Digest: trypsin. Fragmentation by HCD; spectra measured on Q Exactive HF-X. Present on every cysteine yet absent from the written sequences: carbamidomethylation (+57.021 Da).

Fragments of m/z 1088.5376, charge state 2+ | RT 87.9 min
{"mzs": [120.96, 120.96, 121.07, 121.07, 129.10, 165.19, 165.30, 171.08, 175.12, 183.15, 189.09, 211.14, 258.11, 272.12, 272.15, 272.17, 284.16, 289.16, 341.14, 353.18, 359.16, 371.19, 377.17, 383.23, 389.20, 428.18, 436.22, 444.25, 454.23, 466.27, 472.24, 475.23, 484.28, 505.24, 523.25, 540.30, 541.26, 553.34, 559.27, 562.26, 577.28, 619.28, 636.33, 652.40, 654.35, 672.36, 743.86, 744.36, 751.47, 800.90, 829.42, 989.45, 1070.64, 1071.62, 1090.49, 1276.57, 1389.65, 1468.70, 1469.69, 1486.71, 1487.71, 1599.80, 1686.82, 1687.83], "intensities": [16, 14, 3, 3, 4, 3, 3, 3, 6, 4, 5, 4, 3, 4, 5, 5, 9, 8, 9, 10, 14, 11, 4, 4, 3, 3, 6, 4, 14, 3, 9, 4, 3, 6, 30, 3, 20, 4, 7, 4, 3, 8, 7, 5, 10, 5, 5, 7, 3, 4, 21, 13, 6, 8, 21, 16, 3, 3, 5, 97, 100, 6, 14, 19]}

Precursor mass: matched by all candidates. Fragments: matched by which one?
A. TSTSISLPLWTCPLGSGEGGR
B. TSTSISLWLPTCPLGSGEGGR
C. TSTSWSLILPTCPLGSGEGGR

Option A, TSTSISLPLWTCPLGSGEGGR. b and y ions matched to peaks: 17 for A, 15 for B and 10 for C.

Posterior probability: 0.99
Matched peaks:
171.08 b2-H2O
175.12 y1
183.15 internal-LP-CO
189.09 b2
211.14 internal-LP
272.12 b3-H2O
289.16 y3
359.16 b4-H2O
377.17 b4
389.20 internal-STSI
472.24 b5-H2O
475.23 y5
541.26 internal-PLGSGE
559.27 b6-H2O
562.26 y6
577.28 b6
619.28 y7
672.36 b7-H2O
743.86 y14 2+
744.36 y14 2+ isotope
829.42 y9
989.45 y10
1090.49 y11
1276.57 y12
1389.65 y13
1468.70 y14-H2O
1469.69 y14-NH3
1486.71 y14
1487.71 y14 isotope
1599.80 y15
1686.82 y16
1687.83 y16 isotope